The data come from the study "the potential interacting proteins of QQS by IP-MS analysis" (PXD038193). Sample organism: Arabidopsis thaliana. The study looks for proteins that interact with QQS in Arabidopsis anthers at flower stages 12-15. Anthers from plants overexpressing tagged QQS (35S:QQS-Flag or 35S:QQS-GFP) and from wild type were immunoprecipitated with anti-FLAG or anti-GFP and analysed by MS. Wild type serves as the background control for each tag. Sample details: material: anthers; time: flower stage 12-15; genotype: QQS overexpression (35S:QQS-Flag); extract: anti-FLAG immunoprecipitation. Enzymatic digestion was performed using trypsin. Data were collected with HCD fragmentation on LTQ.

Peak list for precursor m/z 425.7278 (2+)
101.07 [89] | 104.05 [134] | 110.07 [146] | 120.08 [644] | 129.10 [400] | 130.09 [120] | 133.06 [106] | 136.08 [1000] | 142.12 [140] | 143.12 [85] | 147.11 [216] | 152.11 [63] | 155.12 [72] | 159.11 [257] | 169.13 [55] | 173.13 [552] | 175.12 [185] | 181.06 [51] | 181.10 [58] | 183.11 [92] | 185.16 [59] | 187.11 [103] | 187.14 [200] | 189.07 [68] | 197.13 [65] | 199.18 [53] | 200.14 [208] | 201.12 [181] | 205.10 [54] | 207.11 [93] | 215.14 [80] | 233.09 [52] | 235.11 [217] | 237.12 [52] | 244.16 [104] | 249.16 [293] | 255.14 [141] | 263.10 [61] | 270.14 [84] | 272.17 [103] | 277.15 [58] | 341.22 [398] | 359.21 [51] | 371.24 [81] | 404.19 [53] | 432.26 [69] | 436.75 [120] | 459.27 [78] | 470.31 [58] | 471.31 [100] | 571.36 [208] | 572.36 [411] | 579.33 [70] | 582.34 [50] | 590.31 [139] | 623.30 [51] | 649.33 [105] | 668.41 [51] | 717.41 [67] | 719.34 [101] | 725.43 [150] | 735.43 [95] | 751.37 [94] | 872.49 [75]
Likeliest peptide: VGDFGLSR, favoured
Assignments:
101.07 [89] (?) | 104.05 [134] (?) | 110.07 [146] (?) | 120.08 [644] (Imm-F) | 129.10 [400] (a2+) | 130.09 [120] (?) | 133.06 [106] (?) | 136.08 [1000] (?) | 142.12 [140] (?) | 143.12 [85] (?) | 147.11 [216] (?) | 152.11 [63] (?) | 155.12 [72] (?) | 159.11 [257] (?) | 169.13 [55] (?) | 173.13 [552] (?) | 175.12 [185] (y1+) | 181.06 [51] (?) | 181.10 [58] (?) | 183.11 [92] (?) | 185.16 [59] (?) | 187.11 [103] (?) | 187.14 [200] (?) | 189.07 [68] (?) | 197.13 [65] (?) | 199.18 [53] (?) | 200.14 [208] (?) | 201.12 [181] (?) | 205.10 [54] (?) | 207.11 [93] (?) | 215.14 [80] (?) | 233.09 [52] (?) | 235.11 [217] (?) | 237.12 [52] (?) | 244.16 [104] (?) | 249.16 [293] (?) | 255.14 [141] (?) | 263.10 [61] (?) | 270.14 [84] (?) | 272.17 [103] (?) | 277.15 [58] (?) | 341.22 [398] (?) | 359.21 [51] (?) | 371.24 [81] (?) | 404.19 [53] (?) | 432.26 [69] (y4+) | 436.75 [120] (?) | 459.27 [78] (?) | 470.31 [58] (?) | 471.31 [100] (?) | 571.36 [208] (?) | 572.36 [411] (?) | 579.33 [70] (y5+) | 582.34 [50] (?) | 590.31 [139] (?) | 623.30 [51] (?) | 649.33 [105] (?) | 668.41 [51] (?) | 717.41 [67] (?) | 719.34 [101] (?) | 725.43 [150] (?) | 735.43 [95] (?) | 751.37 [94] (y7+) | 872.49 [75] (?)
Probable second peptide in the scan: LTSVFGGAAKPPK (3+), giving y1+ 147.11, b2+ 215.14, y2+ 244.16, y3+ 341.22, y7+ 668.41, y8+ 725.43, y9+ 872.49